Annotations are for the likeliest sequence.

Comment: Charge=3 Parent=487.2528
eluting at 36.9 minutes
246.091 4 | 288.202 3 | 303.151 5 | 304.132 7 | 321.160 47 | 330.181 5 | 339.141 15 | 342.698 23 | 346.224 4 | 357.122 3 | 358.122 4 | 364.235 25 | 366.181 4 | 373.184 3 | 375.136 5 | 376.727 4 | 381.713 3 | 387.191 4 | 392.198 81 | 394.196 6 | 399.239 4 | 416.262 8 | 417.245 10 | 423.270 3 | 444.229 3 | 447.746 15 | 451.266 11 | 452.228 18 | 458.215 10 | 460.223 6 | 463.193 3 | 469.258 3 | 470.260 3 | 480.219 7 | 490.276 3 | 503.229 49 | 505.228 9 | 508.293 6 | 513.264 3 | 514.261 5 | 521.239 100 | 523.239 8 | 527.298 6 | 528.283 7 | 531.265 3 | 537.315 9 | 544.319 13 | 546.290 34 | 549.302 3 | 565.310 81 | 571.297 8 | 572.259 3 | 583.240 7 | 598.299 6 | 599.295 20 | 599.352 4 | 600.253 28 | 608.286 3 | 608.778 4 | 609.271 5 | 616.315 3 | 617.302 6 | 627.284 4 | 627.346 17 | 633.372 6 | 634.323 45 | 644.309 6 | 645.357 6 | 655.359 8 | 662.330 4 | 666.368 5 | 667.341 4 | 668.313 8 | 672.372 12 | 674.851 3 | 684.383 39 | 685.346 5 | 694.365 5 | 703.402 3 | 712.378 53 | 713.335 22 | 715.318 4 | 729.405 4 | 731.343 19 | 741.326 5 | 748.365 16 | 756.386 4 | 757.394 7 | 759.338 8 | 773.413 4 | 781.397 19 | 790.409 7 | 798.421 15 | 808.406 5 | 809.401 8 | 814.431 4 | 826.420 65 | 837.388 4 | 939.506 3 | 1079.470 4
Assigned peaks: 321.160 y2 +C[+71.0371]K, 392.198 y3 +A, 521.239 y4 +E, 634.323 y5 +L, 748.365 y6 +N, 364.235 b3 +IIH, 451.266 b4 +S, 508.293 b5 +G, 565.310 b6 +G, 712.378 b7 +F, 826.420 b8 +N, 939.506 b9 +L, 470.260 b9 2+, 303.151 y2-H2O, 304.132 y2-NH3, 503.229 y4-H2O, 616.315 y5-H2O, 617.302 y5-NH3, 731.343 y6-NH3, 608.286 y11-H2O 2+, 608.778 y11-NH3 2+, 346.224 b3-H2O, 490.276 b5-H2O, 694.365 b7-H2O, 808.406 b8-H2O, 809.401 b8-NH3, 423.270 a4, 537.315 a6, 684.383 a7, 798.421 a8, 246.091 internal AC[+71.0371], 339.141 internal HSGG, 357.122 internal EAC[+71.0371]-H2O, 375.136 internal EAC[+71.0371]
Candidates, best first:
#1 IIHSGGFNLEAC[+71.0371]K (99%)
Mods: propionamide on C12 | Molecular formula: C64H102N18O19S | Calculated monoisotopic mass: 1458.7289 Da | Bonds covered: 9 of 12 | Source protein: Guanine nucleotide-binding protein G(z) subunit alpha (GNAZ, P19086) | Location: 55-67 | Organism: Homo sapiens | Stretches of unproven order: I1-H3, C12-K13

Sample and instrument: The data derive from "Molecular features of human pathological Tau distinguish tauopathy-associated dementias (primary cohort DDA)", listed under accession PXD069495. The sample comes from Homo sapiens. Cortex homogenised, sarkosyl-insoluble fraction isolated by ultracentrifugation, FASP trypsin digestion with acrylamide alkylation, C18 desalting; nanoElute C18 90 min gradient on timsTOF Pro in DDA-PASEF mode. Sample conditions: material: cerebral cortex; clinical group: chronic traumatic encephalopathy; extract: sarkosyl-insoluble fraction. Protein cleavage by trypsin. The experiment used timsTOF Pro as its mass spectrometer.